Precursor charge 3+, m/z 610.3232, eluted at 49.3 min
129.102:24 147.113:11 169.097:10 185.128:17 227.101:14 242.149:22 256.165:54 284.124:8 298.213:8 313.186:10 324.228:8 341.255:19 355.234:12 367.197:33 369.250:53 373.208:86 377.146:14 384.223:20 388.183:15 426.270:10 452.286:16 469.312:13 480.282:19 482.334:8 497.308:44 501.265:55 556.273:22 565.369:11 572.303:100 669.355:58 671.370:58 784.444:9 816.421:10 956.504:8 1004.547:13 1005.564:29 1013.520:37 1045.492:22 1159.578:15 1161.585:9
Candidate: GSKDPALFGGDLVAGAPEK
Assignment confidence: 0.90
Competing matches: none in contention
Mass error: +6.1 ppm
Matched intensity: 57%
Bonds covered: 11 of 18
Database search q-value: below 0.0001
From protein: Cyclin-like domain-containing protein (SMACR_03142, A0A8S8ZWI9)
Taxon: Sordaria macrospora
Observed mass: 1827.948 Da
Stretches of unproven order: G1-D4, P5-A6, G10-D11, G15-A16, P17-E18
Ion assignments: y1 147.113; y3 373.208; y5 501.265; y6 572.303; y7 671.370; y10 956.504; y11 1013.520; b4 388.183; b6 556.273; b7 669.355; b8 816.421; b11 1045.492; y1-H2O 129.102; internal PA 169.097; internal AL 185.128; internal PE 227.101; internal DPA 284.124; internal FGGD 377.146

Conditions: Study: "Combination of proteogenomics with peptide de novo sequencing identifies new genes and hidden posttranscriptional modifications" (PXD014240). Organism(s): Sordaria macrospora. Sample conditions: strain: R19027 (wild type); genotype: wild type; genome: PRJNA391581; material: mycelium; time: 7 days; medium: BMM liquid medium; method: trypsin digestion, pH 8. Enzyme: trypsin.